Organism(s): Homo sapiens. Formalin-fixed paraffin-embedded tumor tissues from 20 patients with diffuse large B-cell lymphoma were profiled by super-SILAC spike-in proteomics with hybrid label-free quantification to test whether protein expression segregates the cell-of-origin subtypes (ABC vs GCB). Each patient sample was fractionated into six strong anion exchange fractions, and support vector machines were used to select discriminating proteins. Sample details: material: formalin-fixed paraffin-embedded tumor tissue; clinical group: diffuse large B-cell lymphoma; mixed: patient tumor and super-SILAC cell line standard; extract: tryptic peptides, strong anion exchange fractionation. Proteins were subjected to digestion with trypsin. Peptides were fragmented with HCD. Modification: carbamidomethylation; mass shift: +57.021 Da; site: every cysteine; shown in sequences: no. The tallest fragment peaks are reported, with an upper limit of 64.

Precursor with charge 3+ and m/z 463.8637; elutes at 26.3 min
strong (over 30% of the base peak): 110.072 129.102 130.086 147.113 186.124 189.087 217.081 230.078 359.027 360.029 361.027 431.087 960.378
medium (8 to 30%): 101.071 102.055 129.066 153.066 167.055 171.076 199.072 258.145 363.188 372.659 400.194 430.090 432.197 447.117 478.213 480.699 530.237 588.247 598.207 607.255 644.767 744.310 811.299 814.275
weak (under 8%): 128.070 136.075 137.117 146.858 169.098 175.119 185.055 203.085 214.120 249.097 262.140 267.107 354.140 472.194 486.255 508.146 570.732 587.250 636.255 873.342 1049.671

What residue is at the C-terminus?
That is lysine (K).

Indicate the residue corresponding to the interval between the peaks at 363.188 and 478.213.
The observed gap, 115.025, agrees with the residue mass of aspartate (D), 115.027.

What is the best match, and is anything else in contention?
TN[Deamidated]NVSEHEDTDK
Est. probability: 0.99

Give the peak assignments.
147.11: y1 +K | 262.14: y2 +D | 363.19: y3 +T | 478.21: y4 +D | 607.26: y5 +E | 744.31: y6 +H | 372.66: y6(2+) | 873.34: y7 +E | 960.38: y8 +S | 480.70: y8(2+) | 530.24: y9(2+) +V | 587.25: y10(2+) +N | 644.77: y11(2+) +N[Deamidated] | 217.08: b2 +TN[Deamidated] | 129.10: y1-H2O | 130.09: y1-NH3 | 472.19: y8-NH3(2+) | 636.26: y11-NH3(2+) | 199.07: b2-H2O | 189.09: a2 | 354.14: SEH internal | 102.06: immonium E | 110.07: immonium H

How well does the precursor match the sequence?
m/z (calc) = 463.8637; error = +0.1 ppm.

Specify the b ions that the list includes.
b2.

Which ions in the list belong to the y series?
y1, y2, y3, y4, y5, y6, y7, y8, y9, y10 and y11.